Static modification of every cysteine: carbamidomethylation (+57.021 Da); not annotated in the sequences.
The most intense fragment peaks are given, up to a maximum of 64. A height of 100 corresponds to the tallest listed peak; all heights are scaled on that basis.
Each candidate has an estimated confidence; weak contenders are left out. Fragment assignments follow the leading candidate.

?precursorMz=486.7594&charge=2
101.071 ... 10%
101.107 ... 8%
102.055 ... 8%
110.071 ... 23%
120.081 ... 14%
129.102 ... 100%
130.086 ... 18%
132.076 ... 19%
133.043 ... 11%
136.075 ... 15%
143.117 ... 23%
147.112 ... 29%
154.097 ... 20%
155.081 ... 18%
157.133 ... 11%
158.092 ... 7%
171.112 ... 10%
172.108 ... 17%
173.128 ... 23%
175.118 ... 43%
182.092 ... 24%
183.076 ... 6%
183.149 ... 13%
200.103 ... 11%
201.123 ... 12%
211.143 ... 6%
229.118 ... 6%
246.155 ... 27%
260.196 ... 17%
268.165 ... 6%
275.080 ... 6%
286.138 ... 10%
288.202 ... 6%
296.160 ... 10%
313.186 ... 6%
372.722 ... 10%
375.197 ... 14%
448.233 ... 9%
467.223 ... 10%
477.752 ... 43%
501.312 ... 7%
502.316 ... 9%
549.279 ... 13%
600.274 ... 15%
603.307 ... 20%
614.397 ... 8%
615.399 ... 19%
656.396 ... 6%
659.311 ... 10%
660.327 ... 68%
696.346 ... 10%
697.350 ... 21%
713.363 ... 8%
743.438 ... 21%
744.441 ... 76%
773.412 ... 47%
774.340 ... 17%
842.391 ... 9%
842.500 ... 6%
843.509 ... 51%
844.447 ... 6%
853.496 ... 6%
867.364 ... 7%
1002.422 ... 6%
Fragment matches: 175.118 [y(1)+], 246.155 [y(2)+], 375.197 [y(3)+], 603.307 [y(5)+], 660.327 [y(6)+], 773.412 [y(7)+], 844.447 [y(8)+], 200.103 [b(2)+], 313.186 [b(3)+], 158.092 [y(1)-NH3+], 182.092 [b(2)-H2O+], 183.076 [b(2)-NH3+], 296.160 [b(3)-NH3+], 467.223 [b(5)-H2O+], 101.071 [a(1)+], 172.108 [a(2)+], 477.752 [precursor-H2O++], 286.138 [int. LGD], 102.055 [E immonium]
Plausible peptides: {"QALGDIEAR": "99%"}
Formula: C40H69N13O15 | Error: +0.7 ppm | Source protein: Syntaxin-like (LOC116289674, A0A6P8HA79) | Order not shown by the fragments: D5-I6

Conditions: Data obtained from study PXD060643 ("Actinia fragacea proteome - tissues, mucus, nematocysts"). The sample was sourced from Actinia fragacea. Digestion was done with trypsin. The instrument was Q Exactive HF.